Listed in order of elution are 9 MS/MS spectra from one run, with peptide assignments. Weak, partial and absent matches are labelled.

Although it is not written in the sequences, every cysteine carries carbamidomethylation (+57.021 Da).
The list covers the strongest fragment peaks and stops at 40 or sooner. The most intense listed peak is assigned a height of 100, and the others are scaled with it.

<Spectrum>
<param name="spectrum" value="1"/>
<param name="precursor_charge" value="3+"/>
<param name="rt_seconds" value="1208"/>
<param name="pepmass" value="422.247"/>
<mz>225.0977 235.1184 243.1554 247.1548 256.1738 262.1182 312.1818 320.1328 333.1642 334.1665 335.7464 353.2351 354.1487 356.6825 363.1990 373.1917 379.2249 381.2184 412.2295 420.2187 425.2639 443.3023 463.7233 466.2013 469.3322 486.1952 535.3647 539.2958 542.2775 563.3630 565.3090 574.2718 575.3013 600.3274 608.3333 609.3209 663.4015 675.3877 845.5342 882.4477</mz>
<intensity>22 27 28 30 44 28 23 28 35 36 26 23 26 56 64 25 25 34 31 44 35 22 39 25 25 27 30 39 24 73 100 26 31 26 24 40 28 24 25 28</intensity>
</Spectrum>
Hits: {"VRPPLHQYVR": "good"}
PTMs: none
Formula: C58H93N19O13
Precursor neutral mass: 1263.719 Da
Fragment ions: 256.1738 [b2], 353.2351 [b3], 420.2187 [y3-17], 563.3630 [b5], 565.3090 [y4]

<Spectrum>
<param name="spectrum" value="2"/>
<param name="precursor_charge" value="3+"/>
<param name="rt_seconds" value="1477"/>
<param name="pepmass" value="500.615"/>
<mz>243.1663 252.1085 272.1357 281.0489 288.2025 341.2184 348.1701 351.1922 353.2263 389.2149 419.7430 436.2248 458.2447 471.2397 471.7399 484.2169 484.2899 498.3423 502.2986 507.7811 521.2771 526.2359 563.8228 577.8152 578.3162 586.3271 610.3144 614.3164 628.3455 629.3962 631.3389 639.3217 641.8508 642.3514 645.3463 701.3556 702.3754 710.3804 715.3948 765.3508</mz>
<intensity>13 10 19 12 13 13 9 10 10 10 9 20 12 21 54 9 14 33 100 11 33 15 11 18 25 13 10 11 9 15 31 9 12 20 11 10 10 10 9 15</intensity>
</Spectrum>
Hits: {"RRDDLSQAVLQAK": "firm"}
PTMs: none
Formula: C62H110N22O21
Precursor neutral mass: 1498.823 Da
Fragment ions: 272.1357 [b4^2], 341.2184 [int VLQ], 436.2248 [b7^2], 471.7399 [b8^2], 521.2771 [b9^2], 526.2359 [b4-17], 577.8152 [b10^2], 578.3162 [b10^2 isotope], 629.3962 [y6], 639.3217 [b5-17], 641.8508 [b11^2]

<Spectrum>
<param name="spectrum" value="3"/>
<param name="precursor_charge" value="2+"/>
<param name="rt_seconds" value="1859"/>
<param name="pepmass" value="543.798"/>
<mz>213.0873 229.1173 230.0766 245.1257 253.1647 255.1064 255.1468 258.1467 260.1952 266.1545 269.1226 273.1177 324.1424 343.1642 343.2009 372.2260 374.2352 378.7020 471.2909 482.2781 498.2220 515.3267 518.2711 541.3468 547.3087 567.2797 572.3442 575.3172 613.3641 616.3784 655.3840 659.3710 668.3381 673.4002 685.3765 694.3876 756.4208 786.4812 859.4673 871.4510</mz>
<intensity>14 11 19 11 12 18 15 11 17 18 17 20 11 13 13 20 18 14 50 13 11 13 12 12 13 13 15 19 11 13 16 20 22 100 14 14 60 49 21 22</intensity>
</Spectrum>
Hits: {"GDGAIGTQLVR": "firm"}
PTMs: none
Formula: C45H79N15O16
Precursor neutral mass: 1085.581 Da
Fragment ions: 230.0766 [b3], 515.3267 [y4], 616.3784 [y5], 655.3840 [y6-18], 673.4002 [y6], 786.4812 [y7]

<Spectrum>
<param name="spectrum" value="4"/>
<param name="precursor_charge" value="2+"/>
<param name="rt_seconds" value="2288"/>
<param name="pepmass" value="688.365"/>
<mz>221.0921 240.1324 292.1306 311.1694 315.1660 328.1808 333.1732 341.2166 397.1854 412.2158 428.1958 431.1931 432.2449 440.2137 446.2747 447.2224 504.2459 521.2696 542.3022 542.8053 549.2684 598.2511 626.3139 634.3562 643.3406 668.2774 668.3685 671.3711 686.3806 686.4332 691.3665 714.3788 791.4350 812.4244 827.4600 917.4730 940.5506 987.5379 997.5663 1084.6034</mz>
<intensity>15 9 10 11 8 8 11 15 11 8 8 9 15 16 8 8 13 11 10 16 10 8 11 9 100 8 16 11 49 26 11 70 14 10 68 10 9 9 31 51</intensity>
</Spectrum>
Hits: {"YGASGLLAPNVEGK": "firm"}
PTMs: none
Formula: C61H98N16O20
Precursor neutral mass: 1374.715 Da
Fragment ions: 221.0921 [b2], 292.1306 [b3], 311.1694 [int PNV], 315.1660 [y3-18], 333.1732 [y3], 432.2449 [y4], 440.2137 [int PNVE], 521.2696 [a6], 542.8053 [y11^2], 549.2684 [b6], 626.3139 [y6-17], 643.3406 [y6], 714.3788 [y7], 812.4244 [b9-18], 827.4600 [y8], 940.5506 [y9], 997.5663 [y10], 1084.6034 [y11]

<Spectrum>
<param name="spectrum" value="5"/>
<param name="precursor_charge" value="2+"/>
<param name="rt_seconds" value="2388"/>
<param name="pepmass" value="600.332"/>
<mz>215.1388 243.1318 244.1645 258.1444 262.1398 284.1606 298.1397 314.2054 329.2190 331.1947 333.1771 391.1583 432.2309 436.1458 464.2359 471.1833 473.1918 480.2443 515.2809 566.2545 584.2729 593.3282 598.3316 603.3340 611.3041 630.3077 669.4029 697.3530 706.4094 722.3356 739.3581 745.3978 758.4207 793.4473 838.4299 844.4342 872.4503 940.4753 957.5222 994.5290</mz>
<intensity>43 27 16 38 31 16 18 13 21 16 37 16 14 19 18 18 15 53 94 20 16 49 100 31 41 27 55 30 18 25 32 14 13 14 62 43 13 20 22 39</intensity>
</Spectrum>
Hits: {"EIITLDPSSPK": "firm"}
PTMs: none
Formula: C53H90N12O19
Precursor neutral mass: 1198.649 Da
Fragment ions: 215.1388 [a2], 243.1318 [b2], 244.1645 [y2], 258.1444 [y5^2], 331.1947 [y3], 515.2809 [y5], 630.3077 [y6], 844.4342 [y8], 957.5222 [y9]

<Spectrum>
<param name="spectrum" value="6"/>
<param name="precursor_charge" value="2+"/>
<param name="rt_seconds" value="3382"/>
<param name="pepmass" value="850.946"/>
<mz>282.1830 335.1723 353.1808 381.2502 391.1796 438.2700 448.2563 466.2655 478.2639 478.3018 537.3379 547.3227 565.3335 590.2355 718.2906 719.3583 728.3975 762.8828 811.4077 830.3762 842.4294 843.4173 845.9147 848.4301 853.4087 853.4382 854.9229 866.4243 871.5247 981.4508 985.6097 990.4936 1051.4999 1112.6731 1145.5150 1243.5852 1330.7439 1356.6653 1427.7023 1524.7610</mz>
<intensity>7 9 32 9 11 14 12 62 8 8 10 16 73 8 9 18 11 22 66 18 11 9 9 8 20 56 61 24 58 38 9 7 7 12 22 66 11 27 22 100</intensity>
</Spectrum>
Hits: {"SPDASMQLPQIVSSLK": "tentative"}
Precursor neutral mass: 1699.877 Da
Fragment ions: 830.3762 [b8], 842.4294 [p-17^2], 871.5247 [y8], 1112.6731 [y10], 1330.7439 [y12]

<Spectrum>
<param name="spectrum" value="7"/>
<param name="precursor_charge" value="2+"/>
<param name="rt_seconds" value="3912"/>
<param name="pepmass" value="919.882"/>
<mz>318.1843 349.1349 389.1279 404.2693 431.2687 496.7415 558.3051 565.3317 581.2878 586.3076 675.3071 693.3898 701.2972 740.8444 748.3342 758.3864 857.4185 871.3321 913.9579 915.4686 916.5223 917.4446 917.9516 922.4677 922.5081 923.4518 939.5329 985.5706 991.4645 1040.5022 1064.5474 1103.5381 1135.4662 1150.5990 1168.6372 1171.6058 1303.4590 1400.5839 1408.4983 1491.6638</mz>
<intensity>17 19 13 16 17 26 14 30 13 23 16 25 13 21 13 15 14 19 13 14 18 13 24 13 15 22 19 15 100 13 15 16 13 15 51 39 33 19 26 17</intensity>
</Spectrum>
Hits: {"IFGLPDDDNTEDSAQDS": "good"}
PTMs: none
Formula: C75H111N19O35
Precursor neutral mass: 1837.749 Da
Fragment ions: 318.1843 [b3], 349.1349 [y3], 431.2687 [b4], 758.3864 [b7], 1408.4983 [y13]

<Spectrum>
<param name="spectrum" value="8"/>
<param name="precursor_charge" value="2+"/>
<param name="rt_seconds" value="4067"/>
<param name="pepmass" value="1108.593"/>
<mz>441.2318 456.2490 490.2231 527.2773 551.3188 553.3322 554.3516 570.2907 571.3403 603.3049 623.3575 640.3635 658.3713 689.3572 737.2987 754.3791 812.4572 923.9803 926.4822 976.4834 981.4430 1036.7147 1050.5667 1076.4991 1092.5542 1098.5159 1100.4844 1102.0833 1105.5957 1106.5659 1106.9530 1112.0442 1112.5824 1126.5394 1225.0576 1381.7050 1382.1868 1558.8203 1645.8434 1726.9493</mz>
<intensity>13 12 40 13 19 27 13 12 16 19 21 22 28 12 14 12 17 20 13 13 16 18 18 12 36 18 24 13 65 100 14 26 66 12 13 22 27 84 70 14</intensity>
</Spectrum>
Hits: {"LASVSLSPSPVESIFVLGEER": "tentative"}
Precursor neutral mass: 2215.171 Da
Fragment ions: 490.2231 [y4], 553.3322 [b6-18], 571.3403 [b6], 603.3049 [y5], 640.3635 [b7-18], 658.3713 [b7], 1645.8434 [y15], 1726.9493 [b17]

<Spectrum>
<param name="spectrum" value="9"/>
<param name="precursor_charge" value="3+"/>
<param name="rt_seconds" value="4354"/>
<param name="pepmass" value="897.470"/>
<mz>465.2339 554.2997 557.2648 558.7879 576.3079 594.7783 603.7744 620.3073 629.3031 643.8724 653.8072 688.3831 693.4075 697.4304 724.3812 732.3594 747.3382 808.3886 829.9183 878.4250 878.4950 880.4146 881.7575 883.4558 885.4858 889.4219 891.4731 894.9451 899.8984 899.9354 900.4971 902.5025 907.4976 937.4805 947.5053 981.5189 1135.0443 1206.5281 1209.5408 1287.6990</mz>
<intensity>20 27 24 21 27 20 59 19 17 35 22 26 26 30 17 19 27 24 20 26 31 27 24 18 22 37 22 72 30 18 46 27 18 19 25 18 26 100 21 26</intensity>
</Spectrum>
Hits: {"VLYEAITLLGNVVVPEDGTSNPAYR": "tentative"}
Precursor neutral mass: 2689.388 Da
Fragment ions: 576.3079 [b5], 594.7783 [y11-18^2], 603.7744 [y11^2], 620.3073 [y5], 808.3886 [y7], 885.4858 [b8-18], 891.4731 [p-18^3], 1206.5281 [y11]

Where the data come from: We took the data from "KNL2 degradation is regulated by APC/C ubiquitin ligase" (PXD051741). In terms of species, the sample is from Arabidopsis thaliana. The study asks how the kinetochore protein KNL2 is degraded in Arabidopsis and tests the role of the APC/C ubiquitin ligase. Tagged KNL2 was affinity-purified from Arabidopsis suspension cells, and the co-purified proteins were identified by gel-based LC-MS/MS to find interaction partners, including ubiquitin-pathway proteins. Sample details: extract: IgG bead affinity purification, in-gel tryptic digest. The proteins were cleaved with trypsin. MS used: maXis.